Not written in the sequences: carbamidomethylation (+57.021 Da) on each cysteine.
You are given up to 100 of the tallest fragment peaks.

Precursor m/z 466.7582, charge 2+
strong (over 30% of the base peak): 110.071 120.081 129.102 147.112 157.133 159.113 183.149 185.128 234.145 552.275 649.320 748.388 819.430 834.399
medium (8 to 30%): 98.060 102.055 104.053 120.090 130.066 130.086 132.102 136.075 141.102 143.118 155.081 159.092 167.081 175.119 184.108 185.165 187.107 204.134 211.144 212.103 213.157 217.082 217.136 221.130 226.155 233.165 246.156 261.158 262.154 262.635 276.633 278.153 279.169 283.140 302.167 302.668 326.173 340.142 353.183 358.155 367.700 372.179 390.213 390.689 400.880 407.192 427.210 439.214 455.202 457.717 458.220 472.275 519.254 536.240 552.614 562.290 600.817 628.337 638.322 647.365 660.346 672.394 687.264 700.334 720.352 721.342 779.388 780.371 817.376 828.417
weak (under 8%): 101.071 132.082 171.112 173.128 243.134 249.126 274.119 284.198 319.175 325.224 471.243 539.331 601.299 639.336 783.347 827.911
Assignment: LAVLEEMK (prob. 99%)
PTMs: none
Elemental formula: C41H73N9O13S
Calculated mass: 931.5049 Da
Intensity explained: 29%
Bond coverage: 7 of 7
Source protein: Ribonucleases P/MRP protein subunit POP1 isoform X2 (Pop1, A0A9J7KD65)
Protein's organism: Cricetulus griseus
Observed mass: 931.502 Da
Explained peaks:
| m/z | ion |
|---|---|
| 129.10 | y1-H2O+ |
| 157.13 | a2+ |
| 748.39 | y6+ |
| 185.13 | b2+ |
| 649.32 | y5+ |
| 147.11 | y1+ |
| 819.43 | y7+ |
| 102.06 | imm E |
| 130.09 | y1-NH3+ |
| 536.24 | y4+ |
| 278.15 | y2+ |
| 104.05 | imm M |
| 407.19 | y3+ |
| 284.20 | b3+ |
| 471.24 | internal VLEE |

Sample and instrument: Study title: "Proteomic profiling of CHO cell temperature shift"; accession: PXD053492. The origin of the sample is Cricetulus griseus. Conditions of this sample: strain: CHO-K1 (monoclonal antibody producing); material: cells; medium: SFM-II; treatment: temperature shift to 31 °C. The digestion used trypsin. The fragmentation method was HCD, and the measurements were made on Orbitrap Eclipse.